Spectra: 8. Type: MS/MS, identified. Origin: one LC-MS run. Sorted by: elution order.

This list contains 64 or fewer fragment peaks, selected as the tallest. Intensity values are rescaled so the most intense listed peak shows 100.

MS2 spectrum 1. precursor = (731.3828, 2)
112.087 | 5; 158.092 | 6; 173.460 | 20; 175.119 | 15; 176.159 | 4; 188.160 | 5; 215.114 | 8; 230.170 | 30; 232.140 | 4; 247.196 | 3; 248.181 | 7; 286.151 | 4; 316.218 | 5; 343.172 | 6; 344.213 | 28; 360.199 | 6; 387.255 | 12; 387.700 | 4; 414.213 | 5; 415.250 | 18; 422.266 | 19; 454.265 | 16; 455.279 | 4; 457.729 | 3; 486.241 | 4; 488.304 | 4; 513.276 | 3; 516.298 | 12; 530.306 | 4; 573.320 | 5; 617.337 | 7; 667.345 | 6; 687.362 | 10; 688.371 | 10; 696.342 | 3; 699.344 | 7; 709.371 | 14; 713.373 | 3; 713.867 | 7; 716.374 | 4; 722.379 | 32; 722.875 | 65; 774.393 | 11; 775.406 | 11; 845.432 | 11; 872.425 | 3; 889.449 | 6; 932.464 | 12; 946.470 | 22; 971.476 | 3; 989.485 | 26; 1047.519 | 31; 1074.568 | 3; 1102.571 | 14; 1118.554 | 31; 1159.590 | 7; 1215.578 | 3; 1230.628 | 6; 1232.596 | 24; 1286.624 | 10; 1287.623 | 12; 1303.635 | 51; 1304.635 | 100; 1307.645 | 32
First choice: [TMT6plex]-NATGNSASGLGAGR (secure, 99%)
Modified residues: a TMT 6/10/11-plex tag on the N-terminus; Calculated monoisotopic mass: 1460.7535 Da; Mass error: -1.6 ppm
Marked peaks: R-NH3 immonium (112.09); y1-NH3 (158.09); y1 (175.12); y2-NH3 (215.11); intact tag (230.17); y2 (232.14); y3-NH3 (286.15); a1 (316.22); y4-NH3 (343.17); b1 (344.21); y4 (360.20); a2 (387.26); b2 (415.25); a3 (488.30); y6-NH3 (513.28); b3 (516.30); y6 (530.31); b4 (573.32); y7 (617.34); b5 (687.36); y8 (688.37); precursor-H2O++ (722.38); precursor-NH3++ (722.88); b6 (774.39); y9 (775.41); b7 (845.43); y10-NH3 (872.43); y10 (889.45); b8 (932.46); y11 (946.47); b9-H2O (971.48); b9 (989.49); y12 (1047.52); a10 (1074.57); b10 (1102.57); y13 (1118.55); b11 (1159.59); b12 (1230.63)

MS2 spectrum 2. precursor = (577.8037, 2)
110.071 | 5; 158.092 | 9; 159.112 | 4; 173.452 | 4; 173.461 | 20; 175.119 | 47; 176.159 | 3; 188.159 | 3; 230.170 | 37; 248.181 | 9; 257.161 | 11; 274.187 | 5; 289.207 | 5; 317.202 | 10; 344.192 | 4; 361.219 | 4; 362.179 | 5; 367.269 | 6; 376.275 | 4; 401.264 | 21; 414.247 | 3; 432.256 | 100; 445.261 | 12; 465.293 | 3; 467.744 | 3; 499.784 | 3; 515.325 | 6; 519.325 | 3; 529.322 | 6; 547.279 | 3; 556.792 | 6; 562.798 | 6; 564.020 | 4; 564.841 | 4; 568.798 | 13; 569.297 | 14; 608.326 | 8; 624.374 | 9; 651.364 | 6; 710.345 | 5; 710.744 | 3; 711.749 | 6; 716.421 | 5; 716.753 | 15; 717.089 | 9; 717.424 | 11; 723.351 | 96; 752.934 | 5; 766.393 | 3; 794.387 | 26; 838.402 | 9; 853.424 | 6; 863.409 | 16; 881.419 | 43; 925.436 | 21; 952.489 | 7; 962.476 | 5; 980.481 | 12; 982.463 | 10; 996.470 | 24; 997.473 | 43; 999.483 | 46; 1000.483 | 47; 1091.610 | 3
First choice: [TMT6plex]-SQYDASVR (secure, 99%)
Modified residues: a TMT 6/10/11-plex tag on the N-terminus; Calculated monoisotopic mass: 1153.5930 Da; Mass error: -0.2 ppm
Marked peaks: y1-NH3 (158.09); y1 (175.12); intact tag (230.17); y2-NH3 (257.16); y2 (274.19); a1 (289.21); b1 (317.20); y3-NH3 (344.19); y3 (361.22); y4-H2O (414.25); y4 (432.26); b2 (445.26); y5 (547.28); precursor-H2O++ (568.80); precursor-H2O++ iso1 (569.30); b3 (608.33); y6 (710.35); b4 (723.35); a5 (766.39); b5 (794.39); y7 (838.40); a6 (853.42); b6-H2O (863.41); b6 (881.42); a7 (952.49); b7-H2O (962.48); b7 (980.48)

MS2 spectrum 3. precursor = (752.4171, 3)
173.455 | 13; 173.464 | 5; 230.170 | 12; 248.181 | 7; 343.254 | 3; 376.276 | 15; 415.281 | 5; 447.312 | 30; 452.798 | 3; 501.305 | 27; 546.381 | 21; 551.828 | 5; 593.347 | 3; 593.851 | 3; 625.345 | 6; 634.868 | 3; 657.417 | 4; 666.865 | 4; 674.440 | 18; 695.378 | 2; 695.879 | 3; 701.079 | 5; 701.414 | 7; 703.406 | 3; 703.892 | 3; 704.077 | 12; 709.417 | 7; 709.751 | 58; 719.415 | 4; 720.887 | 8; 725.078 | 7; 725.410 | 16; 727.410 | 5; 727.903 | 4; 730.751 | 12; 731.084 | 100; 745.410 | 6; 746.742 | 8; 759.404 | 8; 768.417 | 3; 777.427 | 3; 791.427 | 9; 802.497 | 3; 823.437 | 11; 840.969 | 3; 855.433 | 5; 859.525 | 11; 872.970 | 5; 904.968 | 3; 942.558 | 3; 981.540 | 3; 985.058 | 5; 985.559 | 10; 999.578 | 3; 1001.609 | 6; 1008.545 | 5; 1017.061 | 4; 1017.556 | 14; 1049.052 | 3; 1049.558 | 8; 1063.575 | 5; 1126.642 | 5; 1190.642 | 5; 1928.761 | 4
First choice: [TMT6plex]-LK[TMT6plex]EGDTM[Oxidation]M[Oxidation]GQQVAK[TMT6plex] (secure, 99%)
Modified residues: a TMT 6/10/11-plex tag on the N-terminus, a TMT 6/10/11-plex tag on K2, oxidation on M7, oxidation on M8 and a TMT 6/10/11-plex tag on K14; Calculated monoisotopic mass: 2254.2270 Da; Mass error: +1.1 ppm
Marked peaks: intact tag (230.17); b1 (343.25); y1 (376.28); b3++ (415.28); y2 (447.31); b5++ (501.31); y3 (546.38); b6++ (551.83); b7++ (625.35); y4-NH3 (657.42); y4 (674.44); precursor-CH4SO+++ (731.08); precursor-NH3+++ (746.74); y5 (802.50); b11++ (855.43); y6 (859.53); b12++ (904.97); y7-CH4SO (942.56); b5 (1001.61); y9-CH4SO (1190.64)

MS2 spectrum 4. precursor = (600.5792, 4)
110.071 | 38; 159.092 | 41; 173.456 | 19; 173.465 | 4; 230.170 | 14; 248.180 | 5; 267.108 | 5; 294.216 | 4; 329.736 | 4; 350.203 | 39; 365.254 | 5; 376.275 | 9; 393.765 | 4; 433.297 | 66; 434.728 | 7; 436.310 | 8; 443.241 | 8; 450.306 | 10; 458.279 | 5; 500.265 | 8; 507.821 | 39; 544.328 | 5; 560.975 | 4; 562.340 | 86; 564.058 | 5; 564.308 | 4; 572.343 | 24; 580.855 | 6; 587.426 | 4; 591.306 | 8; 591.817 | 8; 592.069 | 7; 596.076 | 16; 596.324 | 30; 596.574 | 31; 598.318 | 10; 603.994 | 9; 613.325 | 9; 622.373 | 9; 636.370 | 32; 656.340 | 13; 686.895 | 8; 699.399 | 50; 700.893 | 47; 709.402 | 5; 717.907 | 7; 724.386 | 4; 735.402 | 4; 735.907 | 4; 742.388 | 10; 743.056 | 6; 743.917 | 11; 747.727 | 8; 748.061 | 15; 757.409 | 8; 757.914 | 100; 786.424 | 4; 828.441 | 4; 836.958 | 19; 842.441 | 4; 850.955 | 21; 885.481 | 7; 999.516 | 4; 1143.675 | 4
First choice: [TMT6plex]-K[TMT6plex]AAGIDEQENWHEGK[TMT6plex] (secure, 99%)
Modified residues: a TMT 6/10/11-plex tag on the N-terminus, a TMT 6/10/11-plex tag on K1 and a TMT 6/10/11-plex tag on K15; Calculated monoisotopic mass: 2398.2850 Da; Mass error: +1.1 ppm
Marked peaks: H immonium (110.07); W immonium (159.09); intact tag (230.17); int HE (267.11); b1++ (294.22); b2++ (329.74); y4++ (350.20); b3++ (365.25); y1 (376.28); b4++ (393.77); y2 (433.30); y5-NH3++ (434.73); y5++ (443.24); b5++ (450.31); y6++ (500.27); b6++ (507.82); y3-H2O (544.33); y3 (562.34); b7++ (572.34); b1 (587.43); precursor-H2O++++ (596.08); precursor-NH3++++ (596.32); precursor-NH3++++ iso1 (596.57); b12+++ (613.33); b8++ (636.37); b13+++ (656.34); y4 (699.40); b9++ (700.89); b10++ (757.91); b11-NH3++ (842.44); b11++ (850.96); y5 (885.48); y6 (999.52); b7 (1143.68)

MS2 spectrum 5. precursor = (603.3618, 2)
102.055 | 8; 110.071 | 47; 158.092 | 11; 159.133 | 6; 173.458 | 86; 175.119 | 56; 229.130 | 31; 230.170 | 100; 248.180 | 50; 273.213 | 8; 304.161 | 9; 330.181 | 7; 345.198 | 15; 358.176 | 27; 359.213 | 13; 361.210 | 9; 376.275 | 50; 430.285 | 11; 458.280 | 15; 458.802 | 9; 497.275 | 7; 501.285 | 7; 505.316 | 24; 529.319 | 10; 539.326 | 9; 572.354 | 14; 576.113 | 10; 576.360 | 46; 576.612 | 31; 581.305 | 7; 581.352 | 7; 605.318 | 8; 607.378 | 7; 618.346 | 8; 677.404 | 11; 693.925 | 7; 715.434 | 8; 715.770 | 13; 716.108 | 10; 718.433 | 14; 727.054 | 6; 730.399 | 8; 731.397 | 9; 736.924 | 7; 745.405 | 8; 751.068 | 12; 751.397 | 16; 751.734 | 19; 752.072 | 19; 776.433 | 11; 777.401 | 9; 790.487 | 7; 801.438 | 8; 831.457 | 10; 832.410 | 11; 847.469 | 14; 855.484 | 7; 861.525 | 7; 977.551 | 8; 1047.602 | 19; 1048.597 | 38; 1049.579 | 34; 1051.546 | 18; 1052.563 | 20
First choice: [TMT6plex]-DALTAEK[TMT6plex] (probable, 90%)
Modified residues: a TMT 6/10/11-plex tag on the N-terminus and a TMT 6/10/11-plex tag on K7; Calculated monoisotopic mass: 1204.7069 Da; Mass error: +1.8 ppm
Marked peaks: E immonium (102.06); intact tag (230.17); b1 (345.20); y1 (376.28); y2 (505.32); b3 (529.32); y3 (576.36); y4 (677.40); y5 (790.49); y6 (861.53)

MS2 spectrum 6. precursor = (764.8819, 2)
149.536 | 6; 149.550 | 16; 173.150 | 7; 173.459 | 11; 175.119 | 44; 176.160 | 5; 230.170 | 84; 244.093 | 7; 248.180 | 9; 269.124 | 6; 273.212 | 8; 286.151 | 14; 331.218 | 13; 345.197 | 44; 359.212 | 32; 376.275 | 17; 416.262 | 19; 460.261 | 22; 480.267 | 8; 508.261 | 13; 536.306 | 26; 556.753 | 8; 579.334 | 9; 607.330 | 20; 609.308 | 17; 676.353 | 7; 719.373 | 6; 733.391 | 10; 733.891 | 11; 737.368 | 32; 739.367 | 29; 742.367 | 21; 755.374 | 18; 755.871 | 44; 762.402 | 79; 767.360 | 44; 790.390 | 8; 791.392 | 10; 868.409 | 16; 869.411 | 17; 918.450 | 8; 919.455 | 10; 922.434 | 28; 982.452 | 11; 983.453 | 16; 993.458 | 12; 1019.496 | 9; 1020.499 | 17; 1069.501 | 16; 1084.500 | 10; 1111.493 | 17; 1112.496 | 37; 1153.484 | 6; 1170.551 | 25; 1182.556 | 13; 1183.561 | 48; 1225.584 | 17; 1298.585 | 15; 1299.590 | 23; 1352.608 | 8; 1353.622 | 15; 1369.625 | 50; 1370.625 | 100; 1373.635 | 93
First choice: [TMT6plex]-ETFC[Carbamidomethyl]PEC[Carbamidomethyl]K[TMT6plex] (secure, 99%)
Modified residues: a TMT 6/10/11-plex tag on the N-terminus, carbamidomethylation on C4, carbamidomethylation on C7 and a TMT 6/10/11-plex tag on K8; Calculated monoisotopic mass: 1527.7467 Da; Mass error: +1.6 ppm
Marked peaks: intact tag (230.17); a1 (331.22); b1 (359.21); y1 (376.28); b2 (460.26); y2 (536.31); a3 (579.33); b3 (607.33); a4 (739.37); precursor-H2O++ (755.87); y4 (762.40); b4 (767.36); y5 (922.43); b6 (993.46); y6 (1069.50); b7 (1153.48); y7 (1170.55)

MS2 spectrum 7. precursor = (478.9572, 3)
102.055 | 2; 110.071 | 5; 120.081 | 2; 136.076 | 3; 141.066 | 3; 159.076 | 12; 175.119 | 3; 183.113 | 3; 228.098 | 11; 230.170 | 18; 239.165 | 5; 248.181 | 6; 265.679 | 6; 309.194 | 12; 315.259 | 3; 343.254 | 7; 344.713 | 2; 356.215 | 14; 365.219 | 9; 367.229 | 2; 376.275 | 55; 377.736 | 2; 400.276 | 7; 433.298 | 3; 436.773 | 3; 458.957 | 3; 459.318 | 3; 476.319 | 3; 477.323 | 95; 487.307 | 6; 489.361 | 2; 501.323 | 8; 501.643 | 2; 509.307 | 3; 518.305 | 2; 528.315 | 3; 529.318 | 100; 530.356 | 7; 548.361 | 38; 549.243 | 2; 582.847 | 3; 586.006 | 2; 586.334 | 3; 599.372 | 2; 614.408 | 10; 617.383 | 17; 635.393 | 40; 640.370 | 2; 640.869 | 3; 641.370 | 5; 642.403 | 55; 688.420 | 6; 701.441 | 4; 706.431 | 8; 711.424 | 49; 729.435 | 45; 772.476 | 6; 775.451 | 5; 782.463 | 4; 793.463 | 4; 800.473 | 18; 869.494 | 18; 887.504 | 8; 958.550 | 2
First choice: [TMT6plex]-IGEISASATK[TMT6plex] (secure, 99%)
Modified residues: a TMT 6/10/11-plex tag on the N-terminus and a TMT 6/10/11-plex tag on K10; Calculated monoisotopic mass: 1433.8495 Da; Mass error: +0.2 ppm
Marked peaks: E immonium (102.06); int SA-H2O (141.07); int SA (159.08); intact tag (230.17); y2++ (239.17); y3-H2O++ (265.68); y4-H2O++ (309.19); a1 (315.26); b1 (343.25); y5-H2O++ (344.71); y1 (376.28); b2 (400.28); y2-H2O (459.32); y2 (477.32); a3 (501.32); b3 (529.32); y3-H2O (530.36); y3 (548.36); a4 (614.41); y4-H2O (617.38); y4 (635.39); b4 (642.40); y5-H2O (688.42); a5 (701.44); y5 (706.43); b5-H2O (711.42); b5 (729.44); a6 (772.48); y6-H2O (775.45); b6-H2O (782.46); y6 (793.46); b6 (800.47); b7-H2O (869.49); b7 (887.50); b8 (958.55)

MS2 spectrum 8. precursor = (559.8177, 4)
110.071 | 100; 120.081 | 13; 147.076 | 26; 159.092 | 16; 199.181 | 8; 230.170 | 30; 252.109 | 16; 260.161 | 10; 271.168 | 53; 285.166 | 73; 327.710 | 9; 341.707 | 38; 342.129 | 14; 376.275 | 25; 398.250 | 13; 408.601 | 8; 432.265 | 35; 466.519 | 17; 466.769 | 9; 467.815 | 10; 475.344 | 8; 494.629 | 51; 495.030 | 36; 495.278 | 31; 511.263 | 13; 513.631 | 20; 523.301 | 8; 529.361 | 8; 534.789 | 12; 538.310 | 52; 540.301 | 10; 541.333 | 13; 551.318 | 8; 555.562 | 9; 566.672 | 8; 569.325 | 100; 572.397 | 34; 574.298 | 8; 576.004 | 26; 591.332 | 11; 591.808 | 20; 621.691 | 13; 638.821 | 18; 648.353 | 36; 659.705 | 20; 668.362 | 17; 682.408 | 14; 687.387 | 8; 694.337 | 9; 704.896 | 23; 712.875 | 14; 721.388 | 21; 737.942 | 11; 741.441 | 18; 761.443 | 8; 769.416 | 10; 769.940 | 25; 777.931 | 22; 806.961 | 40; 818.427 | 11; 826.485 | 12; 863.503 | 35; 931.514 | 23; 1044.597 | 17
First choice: [TMT6plex]-TTHLIAK[TMT6plex]EEMIHNLQ (secure, 99%)
Modified residues: a TMT 6/10/11-plex tag on the N-terminus and a TMT 6/10/11-plex tag on K7; Calculated monoisotopic mass: 2235.2451 Da; Mass error: -1.5 ppm
Marked peaks: H immonium (110.07); y1 (147.08); intact tag (230.17); int HN (252.11); y2 (260.16); b3++ (285.17); b4++ (341.71); b5++ (398.25); b7+++ (408.60); b2 (432.27); b9+++ (494.63); y4 (511.26); b10+++ (538.31); a3 (541.33); b3-H2O (551.32); precursor-NH3++++ (555.56); b3 (569.33); b11+++ (576.00); b12+++ (621.69); b13+++ (659.71); b4 (682.41); int AK[TMT6plex]EE (687.39); y10-NH3++ (712.88); y10++ (721.39); b9++ (741.44); y11-NH3++ (769.42); y11++ (777.93); b10++ (806.96); b11++ (863.50)

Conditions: Origin (species): Homo sapiens. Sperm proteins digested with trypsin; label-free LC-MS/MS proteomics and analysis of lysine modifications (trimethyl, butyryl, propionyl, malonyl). Recorded for this sample: material: sperm from semen; clinical group: normal. Digestion enzyme: trypsin. How were the spectra acquired? On Orbitrap Fusion, using HCD.